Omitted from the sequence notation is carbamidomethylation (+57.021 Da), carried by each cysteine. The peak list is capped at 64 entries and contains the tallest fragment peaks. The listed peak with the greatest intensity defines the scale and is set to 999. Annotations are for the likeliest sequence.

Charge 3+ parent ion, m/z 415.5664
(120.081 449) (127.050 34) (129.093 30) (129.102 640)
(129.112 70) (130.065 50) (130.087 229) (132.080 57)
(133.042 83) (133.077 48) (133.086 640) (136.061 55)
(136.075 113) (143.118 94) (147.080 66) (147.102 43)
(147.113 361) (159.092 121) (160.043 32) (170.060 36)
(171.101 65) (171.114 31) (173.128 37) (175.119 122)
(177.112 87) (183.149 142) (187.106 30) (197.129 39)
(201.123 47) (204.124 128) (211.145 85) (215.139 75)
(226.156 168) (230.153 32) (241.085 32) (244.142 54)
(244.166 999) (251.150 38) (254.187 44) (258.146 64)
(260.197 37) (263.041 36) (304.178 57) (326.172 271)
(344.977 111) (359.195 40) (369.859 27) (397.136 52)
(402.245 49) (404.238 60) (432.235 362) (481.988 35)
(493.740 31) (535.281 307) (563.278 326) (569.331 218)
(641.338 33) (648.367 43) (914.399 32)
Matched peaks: 120.08 imm. F, 129.10 y1-H2O, 129.11 a1, 130.09 y1-NH3, 147.11 y1, 183.15 int(IP-CO), 211.15 int(IP), 226.16 y2-H2O, 244.17 y2, 304.18 b2, 326.17 int(PLD), 359.20 y3, 404.24 a3, 432.24 b3, 535.28 a4, 563.28 b4, 569.33 y5
Best hit: RFQMIPLDPK
Certainty: 0.99
Mods: none
Chemical formula: C57H93N15O14S
Calculated mass: 1243.6747 Da
Mass error: +2.1 ppm
Explained intensity: 62%
Bonds covered: 7 of 9
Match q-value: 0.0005
Protein: Thrombospondin-1 (THBS1, P07996)
Residues: 959-968
Residues whose order the peaks leave open: R1-F2, P6-L7

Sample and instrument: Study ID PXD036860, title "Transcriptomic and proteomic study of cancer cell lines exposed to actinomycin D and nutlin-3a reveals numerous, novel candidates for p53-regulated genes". The sample under study is from Homo sapiens. Experimental condition: strain: A549; time: 48 h; medium: DMEM + 10% FBS 24 h, then serum-free DMEM 24 h. For digestion, trypsin was used. Setup: Q Exactive, HCD.